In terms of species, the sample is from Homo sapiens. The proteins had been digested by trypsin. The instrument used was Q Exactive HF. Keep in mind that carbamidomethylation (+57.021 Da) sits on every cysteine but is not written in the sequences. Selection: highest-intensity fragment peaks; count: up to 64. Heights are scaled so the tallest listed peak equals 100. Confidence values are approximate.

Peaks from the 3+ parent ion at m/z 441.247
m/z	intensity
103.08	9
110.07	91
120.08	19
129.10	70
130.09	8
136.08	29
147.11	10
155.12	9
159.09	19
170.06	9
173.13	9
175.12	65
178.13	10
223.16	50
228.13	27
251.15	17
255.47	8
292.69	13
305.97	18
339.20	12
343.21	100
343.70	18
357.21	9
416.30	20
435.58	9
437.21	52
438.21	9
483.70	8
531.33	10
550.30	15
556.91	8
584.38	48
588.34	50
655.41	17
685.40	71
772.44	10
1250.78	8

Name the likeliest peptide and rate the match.
* HIADLSPGDKLR | 0.99

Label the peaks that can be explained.
110.07 H immonium, 175.12 y(1), 223.16 a(2), 251.15 b(2), 343.21 y(6)(2+), 357.21 int DKL, 416.30 y(3), 435.58 precursor-NH3(3+), 437.21 b(4), 531.33 y(4), 550.30 b(5), 588.34 y(5), 685.40 y(6), 772.44 y(7)

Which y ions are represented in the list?
y1, y3, y4, y5, y6 and y7.